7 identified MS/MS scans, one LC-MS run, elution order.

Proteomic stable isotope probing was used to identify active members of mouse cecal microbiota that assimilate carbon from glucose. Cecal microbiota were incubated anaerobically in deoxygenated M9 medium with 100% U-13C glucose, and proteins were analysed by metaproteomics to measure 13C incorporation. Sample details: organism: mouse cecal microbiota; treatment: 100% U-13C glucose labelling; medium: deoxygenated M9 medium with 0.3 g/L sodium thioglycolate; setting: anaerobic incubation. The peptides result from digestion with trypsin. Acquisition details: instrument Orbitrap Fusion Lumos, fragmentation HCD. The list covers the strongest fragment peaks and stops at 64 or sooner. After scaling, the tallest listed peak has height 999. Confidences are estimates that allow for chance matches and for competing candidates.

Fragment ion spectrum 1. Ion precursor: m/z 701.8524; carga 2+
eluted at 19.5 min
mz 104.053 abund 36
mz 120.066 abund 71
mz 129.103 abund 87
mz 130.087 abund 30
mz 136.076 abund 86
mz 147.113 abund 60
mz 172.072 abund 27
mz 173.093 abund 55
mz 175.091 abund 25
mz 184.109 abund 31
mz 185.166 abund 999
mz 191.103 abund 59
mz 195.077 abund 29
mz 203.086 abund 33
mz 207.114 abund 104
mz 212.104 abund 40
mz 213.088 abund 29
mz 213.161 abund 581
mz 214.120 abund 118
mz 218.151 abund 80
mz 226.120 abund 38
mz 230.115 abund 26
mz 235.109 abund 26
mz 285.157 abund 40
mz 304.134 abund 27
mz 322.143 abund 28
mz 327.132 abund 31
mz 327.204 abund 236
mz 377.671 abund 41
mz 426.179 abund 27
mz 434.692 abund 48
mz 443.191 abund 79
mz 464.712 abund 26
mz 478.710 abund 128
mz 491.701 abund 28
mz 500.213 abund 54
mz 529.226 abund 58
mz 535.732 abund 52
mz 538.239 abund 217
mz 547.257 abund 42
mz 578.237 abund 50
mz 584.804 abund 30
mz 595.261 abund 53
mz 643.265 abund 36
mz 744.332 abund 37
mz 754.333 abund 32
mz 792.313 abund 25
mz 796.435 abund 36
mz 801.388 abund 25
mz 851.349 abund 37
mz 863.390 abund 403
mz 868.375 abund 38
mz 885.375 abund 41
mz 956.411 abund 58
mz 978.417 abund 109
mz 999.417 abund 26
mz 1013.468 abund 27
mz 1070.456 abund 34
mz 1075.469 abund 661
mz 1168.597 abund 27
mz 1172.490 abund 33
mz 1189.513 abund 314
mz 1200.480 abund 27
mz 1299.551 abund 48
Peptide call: AYSDGLHQAIEAK (fairly high, 90%)
Calculated monoisotopic mass: 1401.6888 Da; Intensity explained: 11%; Bonds covered: 6 of 12; Residues whose order the peaks leave open: A1-Y2, D4-L6, Q8-E11
Fragment ions:
mz,ion
147.113,y1
218.151,y2
796.435,y7
1168.597,y11
584.804,y11 2+
235.109,b2
322.143,b3
744.332,b7
129.103,y1-H2O
130.087,y1-NH3
304.134,b3-H2O
207.114,a2
136.076,immonium Y

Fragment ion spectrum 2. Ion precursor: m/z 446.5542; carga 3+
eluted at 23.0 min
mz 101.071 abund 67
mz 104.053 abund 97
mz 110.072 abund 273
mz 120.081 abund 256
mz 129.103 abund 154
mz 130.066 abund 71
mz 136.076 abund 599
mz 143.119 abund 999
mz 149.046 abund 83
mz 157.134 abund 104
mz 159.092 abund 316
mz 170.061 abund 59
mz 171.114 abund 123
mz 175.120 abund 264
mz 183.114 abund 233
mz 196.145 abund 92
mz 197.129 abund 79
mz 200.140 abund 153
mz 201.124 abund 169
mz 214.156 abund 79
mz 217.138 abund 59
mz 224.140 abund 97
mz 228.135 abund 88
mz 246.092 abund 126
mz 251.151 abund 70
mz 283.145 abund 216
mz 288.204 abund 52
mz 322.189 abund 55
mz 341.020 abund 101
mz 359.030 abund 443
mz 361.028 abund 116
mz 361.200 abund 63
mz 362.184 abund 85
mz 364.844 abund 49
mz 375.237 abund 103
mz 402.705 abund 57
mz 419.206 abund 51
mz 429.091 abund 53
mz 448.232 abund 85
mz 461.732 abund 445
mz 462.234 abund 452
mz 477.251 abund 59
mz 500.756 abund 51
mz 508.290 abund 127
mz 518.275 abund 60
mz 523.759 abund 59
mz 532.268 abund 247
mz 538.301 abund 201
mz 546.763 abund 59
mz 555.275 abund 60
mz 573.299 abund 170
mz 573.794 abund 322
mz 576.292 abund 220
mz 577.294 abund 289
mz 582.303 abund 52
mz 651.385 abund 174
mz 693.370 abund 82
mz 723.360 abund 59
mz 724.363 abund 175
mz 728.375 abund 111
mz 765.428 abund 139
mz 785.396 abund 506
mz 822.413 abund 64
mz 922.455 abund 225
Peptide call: EVWTEENKFR (high, 99%)
Calculated monoisotopic mass: 1336.6412 Da; Intensity explained: 17%; Bonds covered: 6 of 9; Residues whose order the peaks leave open: E1-V2, E6-K8
Fragment ions:
mz,ion
175.120,y1
322.189,y2
693.370,y5
822.413,y6
462.234,y7 2+
555.275,y8 2+
402.705,y6-H2O 2+
546.763,y8-NH3 2+
201.124,a2
120.081,immonium F
159.092,immonium W

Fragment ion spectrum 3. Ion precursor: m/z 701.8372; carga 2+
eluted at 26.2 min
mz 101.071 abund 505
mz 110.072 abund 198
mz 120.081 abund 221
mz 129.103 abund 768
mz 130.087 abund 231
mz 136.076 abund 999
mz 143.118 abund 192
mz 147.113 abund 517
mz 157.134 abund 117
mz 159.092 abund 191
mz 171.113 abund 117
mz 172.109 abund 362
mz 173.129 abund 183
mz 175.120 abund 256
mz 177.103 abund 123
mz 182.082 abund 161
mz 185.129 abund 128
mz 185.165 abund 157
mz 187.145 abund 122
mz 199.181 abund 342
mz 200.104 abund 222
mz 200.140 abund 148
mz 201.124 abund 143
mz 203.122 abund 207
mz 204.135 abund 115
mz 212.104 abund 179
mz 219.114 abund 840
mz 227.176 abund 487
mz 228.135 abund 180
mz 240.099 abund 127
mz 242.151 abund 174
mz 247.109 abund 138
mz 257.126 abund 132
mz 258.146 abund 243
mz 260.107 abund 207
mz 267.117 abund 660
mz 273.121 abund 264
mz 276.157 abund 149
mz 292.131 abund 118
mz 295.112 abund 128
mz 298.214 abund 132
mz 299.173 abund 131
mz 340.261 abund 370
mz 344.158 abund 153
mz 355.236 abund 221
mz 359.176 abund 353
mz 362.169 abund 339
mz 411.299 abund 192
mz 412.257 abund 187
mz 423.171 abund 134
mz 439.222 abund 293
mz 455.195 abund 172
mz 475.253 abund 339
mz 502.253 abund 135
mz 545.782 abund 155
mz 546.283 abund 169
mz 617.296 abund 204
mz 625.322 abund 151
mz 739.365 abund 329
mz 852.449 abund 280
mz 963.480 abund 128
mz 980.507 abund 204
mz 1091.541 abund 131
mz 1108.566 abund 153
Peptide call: YMQQINSVYEK (high, 99%)
Calculated monoisotopic mass: 1401.6599 Da; Intensity explained: 40%; Bonds covered: 8 of 10; Residues whose order the peaks leave open: Y1-M2, S7-V8
Fragment ions:
mz,ion
147.113,y1
276.157,y2
439.222,y3
625.322,y5
739.365,y6
852.449,y7
980.507,y8
1108.566,y9
295.112,b2
423.171,b3
129.103,y1-H2O
130.087,y1-NH3
258.146,y2-H2O
963.480,y8-NH3
1091.541,y9-NH3
545.782,y9-H2O 2+
267.117,a2
101.071,immonium Q
136.076,immonium Y
546.283,y9-H2O 2+ 13C

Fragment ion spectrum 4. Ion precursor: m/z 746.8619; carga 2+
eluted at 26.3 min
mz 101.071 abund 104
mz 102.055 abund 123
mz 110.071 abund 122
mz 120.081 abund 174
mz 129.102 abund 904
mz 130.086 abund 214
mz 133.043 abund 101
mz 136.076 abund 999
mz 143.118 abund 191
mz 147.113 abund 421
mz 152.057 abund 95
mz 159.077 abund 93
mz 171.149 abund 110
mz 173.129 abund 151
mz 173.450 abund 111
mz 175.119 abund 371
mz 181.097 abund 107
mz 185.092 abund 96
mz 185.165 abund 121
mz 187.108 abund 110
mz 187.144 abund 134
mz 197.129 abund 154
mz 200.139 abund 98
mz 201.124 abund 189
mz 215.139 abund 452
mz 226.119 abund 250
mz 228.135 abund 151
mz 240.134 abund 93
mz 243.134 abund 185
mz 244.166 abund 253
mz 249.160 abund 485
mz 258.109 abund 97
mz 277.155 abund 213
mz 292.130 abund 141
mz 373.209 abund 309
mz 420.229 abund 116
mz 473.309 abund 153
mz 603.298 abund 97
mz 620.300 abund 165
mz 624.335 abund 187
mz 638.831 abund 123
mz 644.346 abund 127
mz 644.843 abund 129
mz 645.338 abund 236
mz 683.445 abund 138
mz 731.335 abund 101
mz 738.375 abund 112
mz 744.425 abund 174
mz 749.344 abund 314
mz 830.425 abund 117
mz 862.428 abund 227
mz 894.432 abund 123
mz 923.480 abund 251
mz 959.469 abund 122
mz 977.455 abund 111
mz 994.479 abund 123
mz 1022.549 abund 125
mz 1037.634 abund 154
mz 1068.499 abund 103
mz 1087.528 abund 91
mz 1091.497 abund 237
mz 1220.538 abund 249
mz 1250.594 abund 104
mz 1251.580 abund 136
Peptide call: EIYQENLTEPEK (high, 99%)
Calculated monoisotopic mass: 1491.7093 Da; Intensity explained: 34%; Bonds covered: 7 of 11; Residues whose order the peaks leave open: E1-I2, N6-L7, T8-E9, P10-E11
Fragment ions:
mz,ion
147.113,y1
373.209,y3
603.298,y5
830.425,y7
959.469,y8
1087.528,y9
1250.594,y10
243.134,b2
129.102,y1-H2O
130.086,y1-NH3
102.055,a1
215.139,a2
101.071,immonium Q
136.076,immonium Y

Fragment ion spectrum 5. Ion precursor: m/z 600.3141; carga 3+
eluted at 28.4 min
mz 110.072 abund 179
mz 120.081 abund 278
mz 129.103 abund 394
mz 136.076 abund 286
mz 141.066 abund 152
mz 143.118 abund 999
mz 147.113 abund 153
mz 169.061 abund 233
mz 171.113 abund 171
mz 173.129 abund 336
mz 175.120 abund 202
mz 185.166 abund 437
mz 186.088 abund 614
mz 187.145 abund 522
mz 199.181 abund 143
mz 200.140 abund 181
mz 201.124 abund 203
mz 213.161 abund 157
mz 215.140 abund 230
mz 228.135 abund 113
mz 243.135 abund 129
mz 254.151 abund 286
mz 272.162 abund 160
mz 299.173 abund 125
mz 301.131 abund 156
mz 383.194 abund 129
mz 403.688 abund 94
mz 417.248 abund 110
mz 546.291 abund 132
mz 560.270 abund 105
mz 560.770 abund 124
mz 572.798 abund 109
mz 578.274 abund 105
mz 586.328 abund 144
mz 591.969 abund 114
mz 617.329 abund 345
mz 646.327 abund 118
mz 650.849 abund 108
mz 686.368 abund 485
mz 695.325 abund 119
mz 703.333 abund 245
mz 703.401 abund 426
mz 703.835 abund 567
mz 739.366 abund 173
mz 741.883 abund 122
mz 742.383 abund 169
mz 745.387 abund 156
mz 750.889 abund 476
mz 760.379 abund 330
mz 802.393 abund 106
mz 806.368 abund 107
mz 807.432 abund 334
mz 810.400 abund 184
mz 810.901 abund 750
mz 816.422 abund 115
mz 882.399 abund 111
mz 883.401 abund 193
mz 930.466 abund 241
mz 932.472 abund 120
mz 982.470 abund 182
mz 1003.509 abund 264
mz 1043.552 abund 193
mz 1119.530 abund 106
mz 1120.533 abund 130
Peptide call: ANLEAEKLNAQAEIER (high, 99%)
Calculated monoisotopic mass: 1797.9221 Da; Intensity explained: 30%; Bonds covered: 13 of 15; Residues whose order the peaks leave open: A1-N2, I14-E15
Fragment ions:
mz,ion
175.120,y1
417.248,y3
546.291,y4
617.329,y5
745.387,y6
816.422,y7
930.466,y8
1043.552,y9
586.328,y10 2+
650.849,y11 2+
686.368,y12 2+
750.889,y13 2+
807.432,y14 2+
186.088,b2
299.173,b3
741.883,y13-H2O 2+
742.383,y13-NH3 2+
169.061,b2-NH3
739.366,b7-NH3

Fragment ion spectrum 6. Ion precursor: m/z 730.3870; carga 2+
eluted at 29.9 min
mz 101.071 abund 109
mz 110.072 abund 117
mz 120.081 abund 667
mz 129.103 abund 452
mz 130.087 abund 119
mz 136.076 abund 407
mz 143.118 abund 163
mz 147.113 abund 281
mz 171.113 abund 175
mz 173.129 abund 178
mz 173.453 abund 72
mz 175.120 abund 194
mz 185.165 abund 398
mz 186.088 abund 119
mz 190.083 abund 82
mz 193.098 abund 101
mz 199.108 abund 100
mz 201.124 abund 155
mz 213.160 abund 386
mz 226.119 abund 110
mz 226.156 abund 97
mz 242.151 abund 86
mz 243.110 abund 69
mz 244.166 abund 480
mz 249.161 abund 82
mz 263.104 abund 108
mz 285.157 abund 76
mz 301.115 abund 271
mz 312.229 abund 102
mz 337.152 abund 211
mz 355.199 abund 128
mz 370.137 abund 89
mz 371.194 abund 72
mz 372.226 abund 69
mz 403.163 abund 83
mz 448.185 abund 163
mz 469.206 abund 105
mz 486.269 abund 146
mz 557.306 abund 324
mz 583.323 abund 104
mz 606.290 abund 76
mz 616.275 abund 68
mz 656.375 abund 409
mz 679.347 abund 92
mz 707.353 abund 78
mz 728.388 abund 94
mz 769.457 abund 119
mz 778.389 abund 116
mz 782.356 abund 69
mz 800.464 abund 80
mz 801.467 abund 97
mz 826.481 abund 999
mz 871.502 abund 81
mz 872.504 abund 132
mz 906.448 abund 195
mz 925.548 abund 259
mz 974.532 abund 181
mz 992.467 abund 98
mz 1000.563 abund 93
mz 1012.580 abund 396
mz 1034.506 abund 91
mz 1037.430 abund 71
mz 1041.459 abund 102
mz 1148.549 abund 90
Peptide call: LVVNGAGAAAISC(cam)TR (fairly high, 90%)
Calculated monoisotopic mass: 1458.7613 Da; Intensity explained: 15%; Bonds covered: 7 of 14; Residues whose order the peaks leave open: L1-V2, G5-A6, G7-A8, A10-T14
Fragment ions:
mz,ion
175.120,y1
707.353,y6
778.389,y7
906.448,y9
1034.506,y11
1148.549,y12
213.160,b2
312.229,b3
185.165,a2
Likely also present: FNGQSVGIVANQPK [z=2] - y1 147.113, y2 244.166, y3 372.226, y4 486.269, y5 557.306, y6 656.375, y7 769.457, y8 826.481, y9 925.548, y10 1012.580

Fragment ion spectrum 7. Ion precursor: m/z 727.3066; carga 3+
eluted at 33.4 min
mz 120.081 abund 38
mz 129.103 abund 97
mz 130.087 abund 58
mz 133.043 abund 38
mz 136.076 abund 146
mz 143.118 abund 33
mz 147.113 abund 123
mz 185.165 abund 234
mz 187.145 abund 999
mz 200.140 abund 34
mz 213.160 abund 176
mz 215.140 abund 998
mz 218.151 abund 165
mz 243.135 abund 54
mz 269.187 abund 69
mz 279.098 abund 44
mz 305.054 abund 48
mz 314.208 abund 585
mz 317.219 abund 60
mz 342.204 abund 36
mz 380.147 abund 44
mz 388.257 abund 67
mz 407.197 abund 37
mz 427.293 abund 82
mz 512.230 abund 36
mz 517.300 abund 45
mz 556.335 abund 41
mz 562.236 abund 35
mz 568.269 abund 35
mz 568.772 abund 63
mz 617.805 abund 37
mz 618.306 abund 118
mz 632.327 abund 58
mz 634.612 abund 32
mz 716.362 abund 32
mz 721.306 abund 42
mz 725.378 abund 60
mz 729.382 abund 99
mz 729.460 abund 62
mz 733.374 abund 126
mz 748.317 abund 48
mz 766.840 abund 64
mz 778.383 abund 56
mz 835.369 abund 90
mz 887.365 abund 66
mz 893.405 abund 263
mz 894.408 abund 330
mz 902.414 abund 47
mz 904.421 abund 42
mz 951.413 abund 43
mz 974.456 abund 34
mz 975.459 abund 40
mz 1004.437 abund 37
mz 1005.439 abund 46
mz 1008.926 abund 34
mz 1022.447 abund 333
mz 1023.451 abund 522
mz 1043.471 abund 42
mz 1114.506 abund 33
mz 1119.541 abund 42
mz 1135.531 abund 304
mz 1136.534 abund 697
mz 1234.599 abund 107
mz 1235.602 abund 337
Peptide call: YDTMHGRFDGTVDYDMEK (fairly high, 90%)
Calculated monoisotopic mass: 2178.8987 Da; Intensity explained: 12%; Bonds covered: 9 of 17; Residues whose order the peaks leave open: G6-D9, G10-D13, Y14-D15, M16-E17
Fragment ions:
mz,ion
147.113,y1
407.197,y3
766.840,y13 2+
835.369,y14 2+
951.413,y16 2+
634.612,y16 3+
1008.926,y17 2+
279.098,b2
380.147,b3
562.236,b9 2+
748.317,b13 2+
887.365,b15 2+
129.103,y1-H2O
130.087,y1-NH3
721.306,parent-H2O 3+
120.081,immonium F
136.076,immonium Y